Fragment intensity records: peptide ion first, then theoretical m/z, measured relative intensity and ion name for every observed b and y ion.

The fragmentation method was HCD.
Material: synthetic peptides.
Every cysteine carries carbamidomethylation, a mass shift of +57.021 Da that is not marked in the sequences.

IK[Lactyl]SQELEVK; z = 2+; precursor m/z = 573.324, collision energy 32
147.113 [100] (y1);
246.181 [38] (y2);
314.207 [62] (b2);
329.674 [1] (b5++);
375.224 [16] (y3);
401.239 [11] (b3);
488.308 [14] (y4);
500.271 [2] (b8++);
516.782 [10] (y8++);
617.350 [8] (y5);
658.341 [8] (b5);
745.409 [13] (y6);
771.425 [8] (b6);
832.441 [83] (y7);
1032.557 [10] (y8)

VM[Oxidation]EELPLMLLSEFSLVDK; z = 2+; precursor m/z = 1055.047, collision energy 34
147.113 [54] (y1);
247.111 [66] (b2);
262.140 [19] (y2);
376.154 [52] (b3);
505.196 [62] (b4);
519.279 [14] (y9++);
561.324 [31] (y5);
708.393 [27] (y6);
924.467 [42] (y8);
1037.551 [40] (y9);
1150.635 [28] (y10);
1491.813 [100] (y13)

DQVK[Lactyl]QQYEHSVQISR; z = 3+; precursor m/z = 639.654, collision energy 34
175.119 [100] (y1);
244.093 [20] (b2);
262.151 [4] (y2);
503.294 [5] (y4);
687.842 [4] (y11++);
689.394 [7] (y6);
787.900 [8] (y12++);
826.453 [8] (y7);
837.434 [4] (y13++);
955.496 [5] (y8);
1118.559 [7] (y9)

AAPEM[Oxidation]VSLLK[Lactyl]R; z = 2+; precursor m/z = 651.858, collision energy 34
143.081 [13] (b2);
175.119 [74] (y1);
375.235 [16] (y2);
488.319 [18] (y3);
580.821 [100] (y9++);
601.403 [23] (y4);
688.435 [75] (y5);
787.504 [60] (y6);
934.539 [37] (y7);
1063.582 [30] (y8);
1160.634 [12] (y9)

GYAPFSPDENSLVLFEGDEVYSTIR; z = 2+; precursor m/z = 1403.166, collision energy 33
175.119 [35] (y1);
221.092 [21] (b2);
288.203 [7] (y2);
292.129 [12] (b3);
389.182 [6] (b4);
389.251 [8] (y3);
476.283 [20] (y4);
623.282 [7] (b6);
639.346 [30] (y5);
738.414 [19] (y6);
867.457 [47] (y7);
982.484 [6] (y8);
1039.505 [66] (y9);
1168.548 [60] (y10);
1315.616 [82] (y11);
1428.701 [100] (y12);
1527.769 [60] (y13);
1640.853 [16] (y14);
1727.885 [14] (y15);
1841.928 [17] (y16)

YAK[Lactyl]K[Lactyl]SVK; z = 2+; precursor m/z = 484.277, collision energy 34
147.113 [22] (y1);
235.108 [15] (b2);
246.181 [6] (y2);
333.213 [27] (y3);
361.690 [1] (b5++);
367.226 [10] (y5++);
402.745 [7] (y6++);
435.224 [18] (b3);
533.329 [48] (y4);
635.340 [2] (b4);
722.372 [1] (b5);
733.445 [86] (y5);
804.483 [100] (y6)

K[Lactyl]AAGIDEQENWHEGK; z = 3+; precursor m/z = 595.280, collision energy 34
147.113 [44] (y1);
204.134 [64] (y2);
272.160 [71] (b2);
333.177 [49] (y3);
343.198 [81] (b3);
379.190 [4] (b7++);
400.219 [30] (b4);
450.204 [3] (y7++);
470.236 [100] (y4);
513.303 [29] (b5);
628.330 [48] (b6);
636.268 [19] (y10++);
656.315 [44] (y5);
692.810 [5] (y11++);
721.321 [16] (y12++);
756.839 [28] (y13++);
770.358 [52] (y6);
792.358 [5] (y14++);
899.401 [60] (y7);
1027.459 [24] (y8);
1156.502 [18] (y9);
1271.529 [41] (y10)

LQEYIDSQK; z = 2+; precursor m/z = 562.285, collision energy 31
147.113 [100] (y1);
242.150 [75] (b2);
275.171 [15] (y2);
362.203 [39] (y3);
371.193 [23] (b3);
377.193 [11] (y6++);
477.230 [27] (y4);
505.743 [5] (y8++);
534.256 [5] (b4);
590.314 [28] (y5);
647.340 [3] (b5);
753.378 [33] (y6);
882.420 [84] (y7);
1010.479 [18] (y8)

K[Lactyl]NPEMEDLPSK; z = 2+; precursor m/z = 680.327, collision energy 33
147.113 [65] (y1);
315.166 [47] (b2);
331.198 [42] (y3);
444.282 [19] (y4);
523.247 [32] (y9++);
541.262 [29] (b4);
559.309 [10] (y5);
819.392 [24] (y7);
1045.487 [100] (y9);
1159.530 [18] (y10)

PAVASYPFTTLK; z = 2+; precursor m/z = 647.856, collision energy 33
147.113 [17] (y1);
169.097 [100] (b2);
260.197 [7] (y2);
268.166 [34] (b3);
339.203 [10] (b4);
361.245 [7] (y3);
426.235 [5] (b5);
462.292 [10] (y4);
589.298 [4] (b6);
706.413 [46] (y6);
869.477 [15] (y7);
956.509 [23] (y8);
1027.546 [35] (y9);
1126.614 [22] (y10);
1197.651 [12] (y11)

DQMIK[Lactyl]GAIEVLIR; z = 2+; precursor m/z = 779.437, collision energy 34
175.119 [100] (y1);
244.093 [81] (b2);
288.203 [17] (y2);
375.133 [20] (b3);
435.774 [8] (y8++);
742.482 [8] (y6);
870.541 [40] (y8);
1070.657 [42] (y9);
1183.741 [16] (y10);
1314.781 [11] (y11)

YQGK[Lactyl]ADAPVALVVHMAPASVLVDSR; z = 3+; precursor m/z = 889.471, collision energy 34
175.119 [22] (y1);
262.151 [74] (y2);
292.129 [74] (b2);
349.151 [23] (b3);
377.178 [9] (y3);
549.267 [12] (b4);
589.330 [6] (y5);
641.832 [16] (y12++);
797.443 [6] (y15++);
832.961 [6] (y16++);
931.022 [39] (y18++);
943.521 [100] (y9);
966.540 [20] (y19++);
1014.558 [85] (y10);
1024.054 [13] (y20++);
1059.572 [28] (y21++);
1145.598 [73] (y11);
1145.617 [73] (b22++);
1188.141 [22] (y23++);
1282.657 [96] (y12);
1381.726 [61] (y13);
1480.794 [26] (y14);
1593.878 [16] (y15);
1664.915 [6] (y16)

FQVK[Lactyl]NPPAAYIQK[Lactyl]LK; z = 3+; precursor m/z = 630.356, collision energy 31
147.113 [18] (y1);
260.197 [32] (y2);
276.134 [89] (b2);
288.163 [35] (b4++);
345.184 [10] (b5++);
375.203 [24] (b3);
393.711 [16] (b6++);
575.319 [7] (b4);
588.372 [63] (y4);
600.853 [69] (y10++);
689.362 [100] (b5);
701.456 [18] (y5);
786.414 [38] (b6);
864.519 [76] (y6);
935.556 [47] (y7);
954.504 [10] (b8);
1006.593 [11] (y8);
1103.646 [7] (y9);
1188.605 [5] (b10);
1200.699 [18] (y10);
1314.742 [20] (y11);
1514.858 [13] (y12)